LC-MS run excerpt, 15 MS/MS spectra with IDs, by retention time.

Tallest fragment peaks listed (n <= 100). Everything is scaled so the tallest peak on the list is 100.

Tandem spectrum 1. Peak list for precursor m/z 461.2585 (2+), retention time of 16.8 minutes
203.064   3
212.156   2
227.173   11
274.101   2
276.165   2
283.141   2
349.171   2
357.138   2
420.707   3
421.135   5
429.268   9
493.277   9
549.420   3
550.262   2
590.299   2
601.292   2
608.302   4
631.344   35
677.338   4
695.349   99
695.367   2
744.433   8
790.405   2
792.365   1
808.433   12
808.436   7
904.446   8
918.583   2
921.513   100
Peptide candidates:
  IISDAM(ox)KK	very strong
Bond coverage: 3 of 7
Peaks accounted for:
227.173  b2
493.277  y4
421.135  SDAM(ox) internal
608.302  y5
203.064  SD internal
274.101  SDA internal
790.405  y7-H2O

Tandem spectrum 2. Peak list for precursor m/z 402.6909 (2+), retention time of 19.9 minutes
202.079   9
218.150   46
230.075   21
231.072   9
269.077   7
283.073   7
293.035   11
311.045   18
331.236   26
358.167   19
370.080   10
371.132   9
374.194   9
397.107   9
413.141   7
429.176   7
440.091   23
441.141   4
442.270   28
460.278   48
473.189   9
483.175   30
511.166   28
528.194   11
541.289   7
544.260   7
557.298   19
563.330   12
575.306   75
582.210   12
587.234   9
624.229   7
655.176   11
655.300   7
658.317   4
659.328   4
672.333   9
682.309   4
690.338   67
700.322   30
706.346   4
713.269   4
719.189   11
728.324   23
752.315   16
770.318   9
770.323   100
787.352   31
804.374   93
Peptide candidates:
  NDDELAK	very strong
Bond coverage: 5 of 6
Peaks accounted for:
804.374  parent
575.306  y5
690.338  y6
460.278  y4
218.150  y2
442.270  y4-H2O
331.236  y3
230.075  b2
557.298  y5-H2O
473.189  DDEL internal
587.234  b5
672.333  y6-H2O

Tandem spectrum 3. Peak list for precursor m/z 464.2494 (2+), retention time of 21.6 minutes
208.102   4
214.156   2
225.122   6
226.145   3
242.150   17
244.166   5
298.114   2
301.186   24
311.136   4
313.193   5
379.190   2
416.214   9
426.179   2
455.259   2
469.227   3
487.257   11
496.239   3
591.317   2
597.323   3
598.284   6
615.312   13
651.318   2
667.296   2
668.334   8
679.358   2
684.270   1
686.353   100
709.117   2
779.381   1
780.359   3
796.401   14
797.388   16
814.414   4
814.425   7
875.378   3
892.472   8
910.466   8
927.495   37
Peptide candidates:
  LQAQADGPK	very strong
Bond coverage: 7 of 8; Source protein: Endoplasmic reticulum transmembrane protein (bcap31.L, Q6DFT8); Organism: Xenopus laevis
Peaks accounted for:
686.353  y7
927.495  parent
301.186  y3
242.150  b2
797.388  y8-NH3
796.401  y8-H2O
615.312  y6
487.257  y5
416.214  y4
668.334  y7-H2O
598.284  y6-NH3
225.122  b2-NH3
244.166  y2
313.193  b3
814.414  y8
667.296  b7-NH3
214.156  a2

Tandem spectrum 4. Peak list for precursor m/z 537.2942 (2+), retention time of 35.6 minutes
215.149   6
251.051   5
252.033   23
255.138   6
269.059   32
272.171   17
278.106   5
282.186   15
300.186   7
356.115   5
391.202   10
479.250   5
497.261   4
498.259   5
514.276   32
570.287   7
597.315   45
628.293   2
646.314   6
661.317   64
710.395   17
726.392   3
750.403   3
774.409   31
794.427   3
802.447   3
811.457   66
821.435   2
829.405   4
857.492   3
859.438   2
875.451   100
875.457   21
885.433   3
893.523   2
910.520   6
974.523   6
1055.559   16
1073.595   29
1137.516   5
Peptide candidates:
  VVTIM(ox)QNPR	very strong
Bond coverage: 6 of 8; Source protein: Small ribosomal subunit protein uS13 (rps18.L, Q6NTT2); Organism: Xenopus laevis
Peaks accounted for:
875.451  y7
661.317  y5
597.315  y5-CH4SO
514.276  y4
774.409  y6
272.171  y2
282.186  b3-H2O
300.186  b3
974.523  y8
910.520  y8-CH4SO
479.250  y8-NH3(2+)

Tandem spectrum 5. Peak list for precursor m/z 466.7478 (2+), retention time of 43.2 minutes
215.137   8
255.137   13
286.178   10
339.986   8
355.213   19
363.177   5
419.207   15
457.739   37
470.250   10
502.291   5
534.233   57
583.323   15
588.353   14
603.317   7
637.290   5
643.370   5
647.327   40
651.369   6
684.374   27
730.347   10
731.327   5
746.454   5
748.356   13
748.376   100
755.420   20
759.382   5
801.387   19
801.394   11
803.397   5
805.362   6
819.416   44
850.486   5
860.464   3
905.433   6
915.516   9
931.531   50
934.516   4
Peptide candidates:
  IATLDM(ox)PR	very strong
Bond coverage: 5 of 7; Source protein: Large ribosomal subunit protein uL1m (mrpl1.S, Q6DE41); Organism: Xenopus laevis
Peaks accounted for:
534.233  y4
819.416  y7
647.327  y5
457.739  parent-H2O(2+)
684.374  y6-CH4SO
419.207  y3
583.323  y5-CH4SO
748.356  y6
801.394  y7-H2O
730.347  y6-H2O
286.178  b3
731.327  y6-NH3

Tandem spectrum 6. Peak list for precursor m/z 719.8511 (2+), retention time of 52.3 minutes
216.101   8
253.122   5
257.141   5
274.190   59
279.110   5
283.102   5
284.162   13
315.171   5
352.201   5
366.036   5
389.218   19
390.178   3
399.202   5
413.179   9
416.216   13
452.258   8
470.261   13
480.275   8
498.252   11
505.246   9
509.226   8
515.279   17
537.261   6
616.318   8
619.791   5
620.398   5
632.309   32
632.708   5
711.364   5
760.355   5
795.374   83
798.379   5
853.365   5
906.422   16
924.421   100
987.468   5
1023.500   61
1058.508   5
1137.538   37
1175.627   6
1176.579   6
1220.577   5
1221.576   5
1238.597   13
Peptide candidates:
  VTTNVEYQDDVR	very strong
Bond coverage: 8 of 11
Peaks accounted for:
924.421  y7
795.374  y6
1023.500  y8
274.190  y2
1137.538  y9
632.309  y5
389.218  y3
515.279  b5
284.162  b3-H2O
416.216  b4
1238.597  y10
498.252  b5-NH3
216.101  TN internal
315.171  TNV internal
619.791  y10(2+)
1220.577  y10-H2O
1221.576  y10-H2O M+1

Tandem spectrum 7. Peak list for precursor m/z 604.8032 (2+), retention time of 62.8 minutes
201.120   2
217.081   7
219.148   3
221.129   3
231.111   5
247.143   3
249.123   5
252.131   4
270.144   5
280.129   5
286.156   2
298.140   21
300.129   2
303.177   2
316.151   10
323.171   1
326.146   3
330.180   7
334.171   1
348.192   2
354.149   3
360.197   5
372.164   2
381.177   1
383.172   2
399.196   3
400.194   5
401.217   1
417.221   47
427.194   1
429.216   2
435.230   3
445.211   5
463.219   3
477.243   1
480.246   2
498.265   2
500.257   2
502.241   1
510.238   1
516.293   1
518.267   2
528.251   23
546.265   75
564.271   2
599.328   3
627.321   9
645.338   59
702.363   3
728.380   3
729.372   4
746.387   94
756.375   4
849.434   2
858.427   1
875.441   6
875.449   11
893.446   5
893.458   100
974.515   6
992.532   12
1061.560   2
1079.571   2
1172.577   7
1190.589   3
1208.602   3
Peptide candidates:
  ESVFTVEGGQR	very strong
Bond coverage: 8 of 10
Peaks accounted for:
746.387  y7
546.265  y5
645.338  y6
417.221  y4
528.251  y5-H2O
298.140  b3-H2O
992.532  y9
316.151  b3
627.321  y6-H2O
330.180  VFT-H2O internal
217.081  b2
974.515  y9-H2O
875.441  y8-H2O
893.446  y8
231.111  FT-H2O internal
360.197  y3
249.123  FT internal
400.194  y4-NH3
445.211  b4-H2O
219.148  VF-CO internal
221.129  FT-CO internal
247.143  VF internal
728.380  y7-H2O
463.219  b4
348.192  VFT internal
564.271  b5
303.177  y2
286.156  y2-NH3
323.171  y6(2+)

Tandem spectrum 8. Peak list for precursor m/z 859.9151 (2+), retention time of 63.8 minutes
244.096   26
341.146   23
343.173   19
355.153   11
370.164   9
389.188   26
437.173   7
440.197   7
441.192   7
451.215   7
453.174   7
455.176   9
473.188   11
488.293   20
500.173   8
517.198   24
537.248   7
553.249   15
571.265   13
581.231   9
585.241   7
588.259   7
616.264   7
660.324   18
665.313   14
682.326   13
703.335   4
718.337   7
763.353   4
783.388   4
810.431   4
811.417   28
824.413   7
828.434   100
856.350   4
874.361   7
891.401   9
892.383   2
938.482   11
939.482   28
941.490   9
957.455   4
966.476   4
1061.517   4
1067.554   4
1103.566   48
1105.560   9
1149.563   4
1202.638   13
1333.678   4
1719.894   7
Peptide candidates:
  SGENEVFQPAGDVNQK	strong
Bond coverage: 4 of 15
Peaks accounted for:
828.434  y8
1103.566  y10
811.417  y8-NH3
244.096  AGD internal
517.198  b5
488.293  y4
1202.638  y11
938.482  y9-H2O
891.401  b8
500.173  b5-NH3
616.264  b6
874.361  b8-NH3
810.431  y8-H2O

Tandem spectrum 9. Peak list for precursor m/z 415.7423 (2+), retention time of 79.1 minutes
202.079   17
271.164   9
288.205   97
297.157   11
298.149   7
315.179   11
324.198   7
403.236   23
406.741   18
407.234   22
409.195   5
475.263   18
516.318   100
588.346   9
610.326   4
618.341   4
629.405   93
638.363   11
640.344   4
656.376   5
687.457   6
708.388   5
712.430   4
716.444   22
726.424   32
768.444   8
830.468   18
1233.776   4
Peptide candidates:
  NSILDLR	very strong
Bond coverage: 6 of 6
Peaks accounted for:
516.318  y4
288.205  y2
629.405  y5
403.236  y3
716.444  y6
407.234  parent-NH3(2+)
406.741  parent-H2O(2+)
202.079  b2
297.157  b3-H2O
638.363  b6-H2O
656.376  b6

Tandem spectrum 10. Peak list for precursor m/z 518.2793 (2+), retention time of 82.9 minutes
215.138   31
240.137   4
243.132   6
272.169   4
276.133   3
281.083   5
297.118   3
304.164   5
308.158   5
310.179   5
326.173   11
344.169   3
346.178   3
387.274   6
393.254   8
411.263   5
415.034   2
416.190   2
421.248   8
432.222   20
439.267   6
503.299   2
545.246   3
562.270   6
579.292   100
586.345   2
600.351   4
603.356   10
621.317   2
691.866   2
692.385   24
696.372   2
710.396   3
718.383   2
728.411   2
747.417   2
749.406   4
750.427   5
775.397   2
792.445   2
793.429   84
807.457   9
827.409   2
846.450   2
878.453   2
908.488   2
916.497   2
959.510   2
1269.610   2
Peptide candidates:
  EITIFQER	very strong
Bond coverage: 5 of 7; Source protein: Glyceraldehyde-3-phosphate dehydrogenase (gapdh.L, Q8AY70); Organism: Xenopus laevis
Peaks accounted for:
579.292  y4
793.429  y6
215.138  a2
692.385  y5
432.222  y3
326.173  b3-H2O
243.132  b2
562.270  y4-NH3
304.164  y2
775.397  y6-H2O

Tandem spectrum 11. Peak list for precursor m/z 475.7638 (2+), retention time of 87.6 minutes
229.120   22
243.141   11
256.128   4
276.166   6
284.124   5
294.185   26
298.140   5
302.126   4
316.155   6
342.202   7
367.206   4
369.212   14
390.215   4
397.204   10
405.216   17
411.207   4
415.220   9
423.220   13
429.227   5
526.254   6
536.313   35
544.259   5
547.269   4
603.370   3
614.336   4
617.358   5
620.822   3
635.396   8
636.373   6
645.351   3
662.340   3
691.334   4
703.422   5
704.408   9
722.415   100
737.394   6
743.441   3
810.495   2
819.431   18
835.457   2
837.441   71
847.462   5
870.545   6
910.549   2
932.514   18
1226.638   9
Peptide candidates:
  LDSVIEFK	very strong
Bond coverage: 6 of 7
Peaks accounted for:
722.415  y6
837.441  y7
536.313  y4
294.185  y2
229.120  b2
819.431  y7-H2O
405.216  y3-H2O
423.220  y3
397.204  b4-H2O
415.220  b4
704.408  y6-H2O
316.155  b3
298.140  b3-H2O

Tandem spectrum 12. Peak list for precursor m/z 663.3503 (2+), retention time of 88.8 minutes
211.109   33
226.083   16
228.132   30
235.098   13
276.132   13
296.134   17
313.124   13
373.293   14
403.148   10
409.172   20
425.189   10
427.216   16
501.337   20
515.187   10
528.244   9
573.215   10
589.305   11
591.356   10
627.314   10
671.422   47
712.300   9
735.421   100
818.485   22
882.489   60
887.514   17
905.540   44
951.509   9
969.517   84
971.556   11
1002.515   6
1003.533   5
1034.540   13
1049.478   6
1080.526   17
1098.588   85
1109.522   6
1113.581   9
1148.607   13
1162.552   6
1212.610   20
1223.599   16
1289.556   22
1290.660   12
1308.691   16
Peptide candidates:
  LNESFSM(ox)QLLK	very strong
Bond coverage: 6 of 10
Peaks accounted for:
735.421  y6
969.517  y8
882.489  y7
671.422  y6-CH4SO
211.109  b2-NH3
228.132  b2
818.485  y7-CH4SO
501.337  y4
1212.610  y10
1080.526  y9-H2O
1148.607  y10-CH4SO
951.509  y8-H2O
1049.478  b9-NH3
1162.552  b10-NH3

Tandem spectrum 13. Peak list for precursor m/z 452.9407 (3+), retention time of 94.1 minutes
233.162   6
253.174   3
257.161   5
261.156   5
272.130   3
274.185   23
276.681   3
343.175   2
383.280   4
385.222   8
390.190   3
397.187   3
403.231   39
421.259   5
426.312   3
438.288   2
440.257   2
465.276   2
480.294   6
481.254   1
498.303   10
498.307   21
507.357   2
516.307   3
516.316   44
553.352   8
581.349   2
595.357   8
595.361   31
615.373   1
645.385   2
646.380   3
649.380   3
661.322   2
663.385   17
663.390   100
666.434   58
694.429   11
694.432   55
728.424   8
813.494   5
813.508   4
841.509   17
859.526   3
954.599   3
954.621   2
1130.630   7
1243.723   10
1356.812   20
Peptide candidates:
  ILRDPVFLEVR	very strong
Bond coverage: 9 of 10; Source protein: Zona pellucida sperm-binding protein 4 (zp4.S, Q91673); Organism: Xenopus laevis
Peaks accounted for:
666.434  a6
516.316  y4
403.231  y3
274.185  y2
498.307  y4-H2O
1356.812  parent
663.385  y5
841.509  b7
694.429  b6
1243.723  y10
498.303  b4
385.222  y3-H2O
595.357  b5
1130.630  y9
480.294  b4-H2O
421.259  b7(2+)
257.161  y2-NH3
383.280  b3

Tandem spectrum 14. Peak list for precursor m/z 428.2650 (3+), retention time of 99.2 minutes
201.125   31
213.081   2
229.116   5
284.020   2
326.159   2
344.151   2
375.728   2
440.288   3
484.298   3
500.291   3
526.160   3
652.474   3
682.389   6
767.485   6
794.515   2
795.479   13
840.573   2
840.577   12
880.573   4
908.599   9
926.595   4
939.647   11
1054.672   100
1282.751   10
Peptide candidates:
  DIDVIRPTILK	strong
Bond coverage: 3 of 10; Source protein: Small ribosomal subunit protein bS6m (XELAEV_18014314mg, A0A974HV70); Organism: Xenopus laevis
Peaks accounted for:
1054.672  y9
201.125  a2
939.647  y8
229.116  b2
840.573  y7
344.151  b3

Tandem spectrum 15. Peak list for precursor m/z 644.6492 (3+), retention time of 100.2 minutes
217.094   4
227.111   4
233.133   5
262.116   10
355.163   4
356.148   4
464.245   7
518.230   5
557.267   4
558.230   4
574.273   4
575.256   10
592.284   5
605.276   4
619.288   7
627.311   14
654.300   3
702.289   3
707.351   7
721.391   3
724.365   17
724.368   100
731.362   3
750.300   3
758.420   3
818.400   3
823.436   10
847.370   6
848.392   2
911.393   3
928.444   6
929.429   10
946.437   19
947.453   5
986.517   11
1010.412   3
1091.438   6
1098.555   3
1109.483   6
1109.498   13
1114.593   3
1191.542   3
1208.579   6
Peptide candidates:
  FNVSGSPEQYVPYSTTR	strong
Bond coverage: 7 of 16; Source protein: NADH dehydrogenase [ubiquinone] 1 alpha subcomplex subunit 12 (XELAEV_18021220mg, A0A974DAY5); Organism: Xenopus laevis
Peaks accounted for:
946.437  b9
724.365  y6
627.311  y5
262.116  b2
823.436  y7
575.256  b6-NH3
464.245  y4
1109.483  b10
1208.579  b11
518.230  PEQY internal
592.284  b6
355.163  PEQ internal
574.273  b6-H2O
1191.542  b11-NH3

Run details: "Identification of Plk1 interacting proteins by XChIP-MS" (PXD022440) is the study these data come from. In terms of species, the sample is from Xenopus laevis. Proteins were cut into peptides with trypsin. What were the spectra measured on? TripleTOF 4600.